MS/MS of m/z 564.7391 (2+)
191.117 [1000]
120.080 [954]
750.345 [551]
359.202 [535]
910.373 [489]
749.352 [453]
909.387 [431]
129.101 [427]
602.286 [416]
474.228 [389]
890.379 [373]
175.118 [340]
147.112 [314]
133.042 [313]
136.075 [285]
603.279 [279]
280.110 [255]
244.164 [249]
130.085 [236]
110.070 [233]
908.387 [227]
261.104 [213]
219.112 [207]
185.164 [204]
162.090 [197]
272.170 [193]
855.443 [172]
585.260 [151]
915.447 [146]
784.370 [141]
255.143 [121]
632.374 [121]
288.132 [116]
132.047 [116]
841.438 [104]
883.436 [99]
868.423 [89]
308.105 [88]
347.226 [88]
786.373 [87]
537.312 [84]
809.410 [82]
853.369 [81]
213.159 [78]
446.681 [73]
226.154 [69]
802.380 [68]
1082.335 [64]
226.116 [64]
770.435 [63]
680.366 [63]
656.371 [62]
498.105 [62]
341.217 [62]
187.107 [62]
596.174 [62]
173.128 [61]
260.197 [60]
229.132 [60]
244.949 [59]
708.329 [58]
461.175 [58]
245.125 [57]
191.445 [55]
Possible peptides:
* AFC(+57.02)FQ(+0.98)DSPR	favoured
Neutral mass: 1127.464 Da
Fragment ions:
120.080  F immonium
133.042  C(cam) immonium
175.118  y(1)
191.117  a(2)
219.112  b(2)
255.143  y(2)-17
272.170  y(2)
280.110  internal FC(+57.02)-28
308.105  internal FC(+57.02)
359.202  y(3)
446.681  y(7)-18^2+
474.228  y(4)
585.260  y(5)-18
603.279  y(5)
750.345  y(6)
910.373  y(7)

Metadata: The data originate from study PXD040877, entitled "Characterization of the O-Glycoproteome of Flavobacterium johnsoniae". Sample: Flavobacterium johnsoniae UW101. Conditions of this sample: strain: UW101; material: soluble fraction; extract: SDS-PAGE gel bands, trypsin digest. Cleaved with trypsin. The measurements were made on Orbitrap Fusion Lumos.